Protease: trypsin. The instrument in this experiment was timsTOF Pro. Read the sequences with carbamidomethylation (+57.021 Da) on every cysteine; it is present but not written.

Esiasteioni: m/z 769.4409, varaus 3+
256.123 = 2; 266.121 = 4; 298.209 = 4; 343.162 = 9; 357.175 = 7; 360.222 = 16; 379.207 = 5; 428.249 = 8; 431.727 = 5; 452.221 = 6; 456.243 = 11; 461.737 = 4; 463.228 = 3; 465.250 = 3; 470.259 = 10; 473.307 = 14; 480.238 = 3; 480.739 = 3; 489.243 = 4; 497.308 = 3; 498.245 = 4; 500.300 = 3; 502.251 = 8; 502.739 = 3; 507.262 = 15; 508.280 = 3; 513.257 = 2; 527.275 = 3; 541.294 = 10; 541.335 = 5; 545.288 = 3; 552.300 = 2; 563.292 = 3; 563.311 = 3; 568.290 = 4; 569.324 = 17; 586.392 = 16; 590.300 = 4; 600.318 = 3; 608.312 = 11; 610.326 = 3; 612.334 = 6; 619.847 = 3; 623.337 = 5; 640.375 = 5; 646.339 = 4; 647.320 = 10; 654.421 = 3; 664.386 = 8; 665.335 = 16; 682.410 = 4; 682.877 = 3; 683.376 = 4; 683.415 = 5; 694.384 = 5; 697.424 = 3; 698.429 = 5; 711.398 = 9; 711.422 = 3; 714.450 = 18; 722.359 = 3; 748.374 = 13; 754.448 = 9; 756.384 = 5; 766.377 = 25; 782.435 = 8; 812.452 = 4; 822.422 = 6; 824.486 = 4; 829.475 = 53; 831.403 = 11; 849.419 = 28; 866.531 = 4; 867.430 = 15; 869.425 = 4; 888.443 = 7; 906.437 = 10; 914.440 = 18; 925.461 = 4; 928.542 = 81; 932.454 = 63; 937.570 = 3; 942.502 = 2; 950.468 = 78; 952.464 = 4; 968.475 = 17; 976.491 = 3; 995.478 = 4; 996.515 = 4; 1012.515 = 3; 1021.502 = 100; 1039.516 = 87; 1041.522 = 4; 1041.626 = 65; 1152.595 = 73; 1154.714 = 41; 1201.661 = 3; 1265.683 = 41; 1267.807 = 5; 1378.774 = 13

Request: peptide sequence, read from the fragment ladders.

The uncharged mass of the precursor at m/z 769.4409 (3+) is 2305.301 Da.

Take water plus a proton (19.018) as the start and read the y series from the C-terminus:
y 360.222: +341.204 = a stretch of undetermined residues
y 473.307: +113.085 = L/I
y 586.392: +113.085 = L/I
y 714.450: +128.058 = Q
y 829.475: +115.025 = D
y 928.542: +99.067 = V
y 1041.626: +113.084 = L/I
y 1154.714: +113.088 = L/I
Mass difference, last y ion to MH+: 1151.59 = a stretch of undetermined residues

b ions read from the N-terminal end; the starting point is a proton (1.007):
b2 266.121: +265.114 = possibly H + Q (order not shown)
b3 379.207: +113.086 = L/I
b4 507.262: +128.055 = Q
b5 608.312: +101.050 = T
b6 665.335: +57.023 = G
b7 766.377: +101.042 = T
b8 867.430: +101.053 = T
b9 968.475: +101.045 = T
b10 1039.516: +71.041 = A
b11 1152.595: +113.079 = L/I
b12 1265.683: +113.088 = L/I
b13 1378.774: +113.091 = L/I

Together the steps give {265.114}LQTGTTTALLLVDQLL{341.204}, with each open stretch written as its mass. Read L as L or I.

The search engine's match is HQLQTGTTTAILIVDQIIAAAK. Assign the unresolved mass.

265.114: HQ, 265.117 by calculation
341.204: AAAK, 341.206 by calculation
Calculated mass 2305.301 Da; observed 2305.301 Da.

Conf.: near certain
Annotated peaks: b10-18 at 1021.502, b10 at 1039.516, y9 at 928.542, b9-18 at 950.468, b11 at 1152.595, y10 at 1041.626, y8 at 829.475, b12 at 1265.683, y11 at 1154.714, b8-18 at 849.419, b7 at 766.377, y7 at 714.450, b9 at 968.475, y6 at 586.392, b6 at 665.335, y4 at 360.222, b8 at 867.430, b4 at 507.262, y5 at 473.307, b7-18 at 748.374, b13 at 1378.774, b5 at 608.312, int(IVDQ) at 456.243, int(DQII) at 470.259, b6-18 at 647.320, int(VDQ) at 343.162, int(DQI) at 357.175, b3 at 379.207, b11-17^2 at 568.290, b5-18 at 590.300, y8-17 at 812.452, int(AIL) at 298.209, b2 at 266.121, y7-17 at 697.424